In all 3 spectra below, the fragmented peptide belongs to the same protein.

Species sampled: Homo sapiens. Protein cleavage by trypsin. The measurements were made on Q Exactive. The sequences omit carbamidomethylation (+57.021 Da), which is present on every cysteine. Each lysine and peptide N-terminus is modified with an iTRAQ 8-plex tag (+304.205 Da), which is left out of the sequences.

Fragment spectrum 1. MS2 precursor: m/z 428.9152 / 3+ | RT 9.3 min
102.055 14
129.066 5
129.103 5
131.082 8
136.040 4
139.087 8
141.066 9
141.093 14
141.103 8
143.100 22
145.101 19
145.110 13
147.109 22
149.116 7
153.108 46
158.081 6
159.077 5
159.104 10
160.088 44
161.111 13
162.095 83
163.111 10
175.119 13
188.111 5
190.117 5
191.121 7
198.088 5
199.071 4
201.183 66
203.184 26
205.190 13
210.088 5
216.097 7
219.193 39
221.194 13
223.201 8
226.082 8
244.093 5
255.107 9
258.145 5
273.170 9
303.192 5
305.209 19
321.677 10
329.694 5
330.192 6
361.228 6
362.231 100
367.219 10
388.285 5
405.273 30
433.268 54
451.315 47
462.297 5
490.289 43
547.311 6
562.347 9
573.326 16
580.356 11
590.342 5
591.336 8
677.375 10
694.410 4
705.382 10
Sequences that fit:
1. GAGTNEK (99%)
Ions assigned:
102.055 14 E immonium
129.066 5 ?
129.103 5 ?
131.082 8 ?
136.040 4 ?
139.087 8 ?
141.066 9 ?
141.093 14 ?
141.103 8 ?
143.100 22 ?
145.101 19 ?
145.110 13 ?
147.109 22 ?
149.116 7 ?
153.108 46 ?
158.081 6 ?
159.077 5 ?
159.104 10 ?
160.088 44 ?
161.111 13 ?
162.095 83 ?
163.111 10 ?
175.119 13 ?
188.111 5 ?
190.117 5 ?
191.121 7 ?
198.088 5 ?
199.071 4 ?
201.183 66 ?
203.184 26 ?
205.190 13 ?
210.088 5 ?
216.097 7 ?
219.193 39 ?
221.194 13 ?
223.201 8 ?
226.082 8 ?
244.093 5 ?
255.107 9 ?
258.145 5 ?
273.170 9 ?
303.192 5 ?
305.209 19 whole tag
321.677 10 ?
329.694 5 ?
330.192 6 ?
361.228 6 ?
362.231 100 b1
367.219 10 ?
388.285 5 ?
405.273 30 a2
433.268 54 b2
451.315 47 y1
462.297 5 a3
490.289 43 b3
547.311 6 ?
562.347 9 y2-H2O
573.326 16 b4-H2O
580.356 11 y2
590.342 5 ?
591.336 8 b4
677.375 10 y3-NH3
694.410 4 ?
705.382 10 b5

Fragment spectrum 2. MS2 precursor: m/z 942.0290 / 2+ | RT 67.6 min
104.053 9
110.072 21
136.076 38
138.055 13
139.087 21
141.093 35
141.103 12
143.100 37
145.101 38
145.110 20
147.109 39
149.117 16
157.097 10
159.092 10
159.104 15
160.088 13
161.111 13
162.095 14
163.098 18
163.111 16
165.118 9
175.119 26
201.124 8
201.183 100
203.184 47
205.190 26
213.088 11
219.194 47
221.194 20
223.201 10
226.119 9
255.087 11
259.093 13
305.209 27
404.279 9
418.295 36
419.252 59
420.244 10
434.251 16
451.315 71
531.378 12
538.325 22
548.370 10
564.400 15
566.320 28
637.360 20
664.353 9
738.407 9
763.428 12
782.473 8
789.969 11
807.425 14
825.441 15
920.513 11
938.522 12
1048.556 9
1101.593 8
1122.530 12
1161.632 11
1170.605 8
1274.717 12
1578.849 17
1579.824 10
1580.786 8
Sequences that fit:
1. NFATSLYSMIK (99%)
Ions assigned:
104.053 9 M immonium
110.072 21 ?
136.076 38 Y immonium
138.055 13 ?
139.087 21 ?
141.093 35 ?
141.103 12 ?
143.100 37 ?
145.101 38 ?
145.110 20 ?
147.109 39 ?
149.117 16 ?
157.097 10 ?
159.092 10 ?
159.104 15 ?
160.088 13 ?
161.111 13 ?
162.095 14 ?
163.098 18 ?
163.111 16 ?
165.118 9 ?
175.119 26 ?
201.124 8 ?
201.183 100 ?
203.184 47 ?
205.190 26 ?
213.088 11 ?
219.194 47 ?
221.194 20 ?
223.201 10 ?
226.119 9 ?
255.087 11 ?
259.093 13 ?
305.209 27 whole tag
404.279 9 ?
418.295 36 ?
419.252 59 b1
420.244 10 ?
434.251 16 ?
451.315 71 y1
531.378 12 ?
538.325 22 a2
548.370 10 ?
564.400 15 y2
566.320 28 b2
637.360 20 b3
664.353 9 ?
738.407 9 b4
763.428 12 ?
782.473 8 y4
789.969 11 ?
807.425 14 b5-H2O
825.441 15 b5
920.513 11 b6-H2O
938.522 12 b6
1048.556 9 ?
1101.593 8 b7
1122.530 12 ?
1161.632 11 ?
1170.605 8 b8-H2O
1274.717 12 ?
1578.849 17 ?
1579.824 10 ?
1580.786 8 ?

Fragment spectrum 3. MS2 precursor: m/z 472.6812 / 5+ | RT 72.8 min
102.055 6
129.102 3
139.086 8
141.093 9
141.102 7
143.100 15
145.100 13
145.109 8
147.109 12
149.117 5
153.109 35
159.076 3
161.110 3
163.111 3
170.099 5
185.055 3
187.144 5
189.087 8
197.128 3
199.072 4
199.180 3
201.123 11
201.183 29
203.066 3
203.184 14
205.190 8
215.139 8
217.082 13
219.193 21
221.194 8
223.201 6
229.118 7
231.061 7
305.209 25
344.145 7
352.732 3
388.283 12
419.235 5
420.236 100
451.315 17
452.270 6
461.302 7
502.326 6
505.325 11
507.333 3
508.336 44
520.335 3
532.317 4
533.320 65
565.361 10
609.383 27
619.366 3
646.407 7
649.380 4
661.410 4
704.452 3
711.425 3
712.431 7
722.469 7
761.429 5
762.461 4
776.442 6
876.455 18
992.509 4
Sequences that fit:
1. DLLDDLKSELTGK (99%)
Ions assigned:
102.055 6 E immonium
129.102 3 ?
139.086 8 ?
141.093 9 ?
141.102 7 ?
143.100 15 ?
145.100 13 ?
145.109 8 ?
147.109 12 ?
149.117 5 ?
153.109 35 ?
159.076 3 internal TG
161.110 3 ?
163.111 3 ?
170.099 5 ?
185.055 3 ?
187.144 5 internal LT-CO
189.087 8 internal SE-CO
197.128 3 internal LT-H2O
199.072 4 internal SE-H2O
199.180 3 ?
201.123 11 internal LD-CO
201.183 29 ?
203.066 3 internal DD-CO
203.184 14 ?
205.190 8 ?
215.139 8 internal LT
217.082 13 internal SE
219.193 21 ?
221.194 8 ?
223.201 6 ?
229.118 7 internal LD
231.061 7 internal DD
305.209 25 whole tag
344.145 7 internal LDD
352.732 3 y4-H2O(2+)
388.283 12 ?
419.235 5 ?
420.236 100 b1
451.315 17 y1
452.270 6 ?
461.302 7 ?
502.326 6 internal KS-H2O
505.325 11 a2
507.333 3 ?
508.336 44 y2
520.335 3 internal KS
532.317 4 ?
533.320 65 b2
565.361 10 ?
609.383 27 y3
619.366 3 ?
646.407 7 b3
649.380 4 internal KSE
661.410 4 internal DLK
704.452 3 y4-H2O
711.425 3 b7(2+)
712.431 7 ?
722.469 7 y4
761.429 5 b4
762.461 4 internal LKSE
776.442 6 internal DDLK
876.455 18 b5
992.509 4 ?

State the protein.
Annexin A5 (ANXA5, P08758).

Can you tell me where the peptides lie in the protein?
DLLDDLKSELTGK (64-76), GAGTNEK (102-108), NFATSLYSMIK (291-301).

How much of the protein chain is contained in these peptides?
The peptides cover 31 of the 320 residues, i.e. 10%.